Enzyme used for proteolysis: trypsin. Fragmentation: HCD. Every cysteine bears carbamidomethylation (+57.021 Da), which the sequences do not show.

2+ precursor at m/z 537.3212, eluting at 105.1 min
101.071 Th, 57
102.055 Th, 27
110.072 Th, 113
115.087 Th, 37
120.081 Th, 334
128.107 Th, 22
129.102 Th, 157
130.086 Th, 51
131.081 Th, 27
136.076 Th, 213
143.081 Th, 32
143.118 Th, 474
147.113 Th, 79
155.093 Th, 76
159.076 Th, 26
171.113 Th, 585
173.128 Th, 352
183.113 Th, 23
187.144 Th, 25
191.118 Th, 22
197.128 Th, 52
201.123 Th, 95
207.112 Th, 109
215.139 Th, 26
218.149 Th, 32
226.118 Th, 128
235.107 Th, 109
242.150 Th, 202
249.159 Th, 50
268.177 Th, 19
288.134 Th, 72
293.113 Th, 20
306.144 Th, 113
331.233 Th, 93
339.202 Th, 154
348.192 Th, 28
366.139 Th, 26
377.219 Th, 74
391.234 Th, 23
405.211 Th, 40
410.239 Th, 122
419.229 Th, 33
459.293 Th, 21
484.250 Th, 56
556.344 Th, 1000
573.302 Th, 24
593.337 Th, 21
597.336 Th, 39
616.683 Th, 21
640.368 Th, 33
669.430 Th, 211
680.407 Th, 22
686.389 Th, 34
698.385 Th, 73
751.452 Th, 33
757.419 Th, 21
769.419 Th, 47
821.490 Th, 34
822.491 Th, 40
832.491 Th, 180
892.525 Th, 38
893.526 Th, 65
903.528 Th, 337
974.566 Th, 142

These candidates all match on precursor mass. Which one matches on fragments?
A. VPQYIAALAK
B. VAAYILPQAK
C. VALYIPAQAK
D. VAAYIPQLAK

Choice D (VAAYIPQLAK). The b and y ion matches total 5 for A, 10 for B, 5 for C and 12 for D.

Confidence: 0.99
Annotation: 556.344 y5, 171.113 b2, 143.118 a2, 903.528 y8, 136.076 imm Y, 669.430 y6, 242.150 b3, 832.491 y7, 129.102 y1-H2O, 339.202 int. IPQ, 974.566 y9, 226.118 int. PQ, 410.239 int. PQLA, 306.144 int. AAY, 207.112 int. AY-CO, 235.107 int. AY, 201.123 y2-NH3, 331.233 y3, 147.113 y1, 377.219 a4, 101.071 imm Q, 130.086 y1-NH3, 405.211 b4, 597.336 b6-H2O, 115.087 int. AA-CO, 419.229 int. AAYI, 143.081 int. AA, 218.149 y2, 348.192 int. AYI, 459.293 y4